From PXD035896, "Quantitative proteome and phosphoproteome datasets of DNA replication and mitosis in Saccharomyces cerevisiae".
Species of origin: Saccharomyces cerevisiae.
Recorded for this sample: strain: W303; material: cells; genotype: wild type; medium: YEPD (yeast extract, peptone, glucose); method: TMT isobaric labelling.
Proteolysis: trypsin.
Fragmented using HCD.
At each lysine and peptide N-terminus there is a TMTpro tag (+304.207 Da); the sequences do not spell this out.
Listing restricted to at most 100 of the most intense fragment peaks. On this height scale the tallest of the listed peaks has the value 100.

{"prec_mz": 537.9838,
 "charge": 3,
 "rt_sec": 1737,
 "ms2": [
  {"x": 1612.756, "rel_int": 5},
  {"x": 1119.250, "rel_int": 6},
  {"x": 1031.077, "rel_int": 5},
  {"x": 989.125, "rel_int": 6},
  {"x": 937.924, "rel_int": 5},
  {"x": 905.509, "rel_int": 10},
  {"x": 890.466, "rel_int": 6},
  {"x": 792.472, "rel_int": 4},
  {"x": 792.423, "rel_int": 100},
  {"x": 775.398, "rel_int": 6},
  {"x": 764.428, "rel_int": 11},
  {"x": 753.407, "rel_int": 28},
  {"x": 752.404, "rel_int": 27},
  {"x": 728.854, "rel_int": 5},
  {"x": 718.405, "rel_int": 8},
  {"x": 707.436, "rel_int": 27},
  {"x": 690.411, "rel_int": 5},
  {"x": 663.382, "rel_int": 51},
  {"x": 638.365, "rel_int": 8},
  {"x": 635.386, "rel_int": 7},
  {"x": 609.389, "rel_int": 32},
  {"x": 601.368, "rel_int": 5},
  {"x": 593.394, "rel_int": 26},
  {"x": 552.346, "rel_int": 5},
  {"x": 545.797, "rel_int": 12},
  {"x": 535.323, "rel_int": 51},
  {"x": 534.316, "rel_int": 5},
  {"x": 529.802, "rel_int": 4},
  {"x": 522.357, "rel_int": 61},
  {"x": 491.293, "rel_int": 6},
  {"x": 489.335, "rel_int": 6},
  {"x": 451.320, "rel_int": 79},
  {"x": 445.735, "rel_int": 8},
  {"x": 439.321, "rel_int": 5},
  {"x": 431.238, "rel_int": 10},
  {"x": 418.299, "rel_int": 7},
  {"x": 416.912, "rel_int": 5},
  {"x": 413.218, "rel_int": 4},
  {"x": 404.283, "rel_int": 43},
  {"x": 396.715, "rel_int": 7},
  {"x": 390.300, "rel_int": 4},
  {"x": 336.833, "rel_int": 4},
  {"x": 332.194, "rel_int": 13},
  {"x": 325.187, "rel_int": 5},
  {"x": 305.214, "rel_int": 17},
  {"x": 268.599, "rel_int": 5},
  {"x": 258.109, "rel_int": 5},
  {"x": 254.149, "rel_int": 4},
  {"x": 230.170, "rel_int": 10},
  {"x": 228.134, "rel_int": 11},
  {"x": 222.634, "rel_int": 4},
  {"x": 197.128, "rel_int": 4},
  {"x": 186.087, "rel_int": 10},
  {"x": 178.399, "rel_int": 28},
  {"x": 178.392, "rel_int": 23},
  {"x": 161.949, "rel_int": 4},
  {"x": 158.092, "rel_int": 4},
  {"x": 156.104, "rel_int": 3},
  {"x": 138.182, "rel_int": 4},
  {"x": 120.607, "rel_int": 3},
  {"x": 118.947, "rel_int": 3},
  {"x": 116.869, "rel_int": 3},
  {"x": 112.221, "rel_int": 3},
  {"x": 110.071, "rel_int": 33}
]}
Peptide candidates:
1. VMQELNAAK: 0.99
Modified residues: only the fixed ones
Formula: C58[13C]14H124N14[15N]4O20S
Calculated monoisotopic mass: 1610.9311 Da
Precursor mass error: -1.0 ppm
Intensity explained: 57%
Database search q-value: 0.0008
Protein: Post-transcriptional regulator MKT1 (MKT1, P40850)
Residues: 799-807
Order not shown by the fragments: none
Peak labels:
mz,ion
158.09,internal NA-CO
186.09,internal NA
228.13,internal LN
258.11,internal QE
305.21,cleaved tag
404.28,b1
451.32,y1
522.36,y2
535.32,b2
593.39,y3
635.39,a3
663.38,b3
690.41,y4-NH3
707.44,y4
764.43,a4
775.40,b4-NH3
792.42,b4
905.51,b5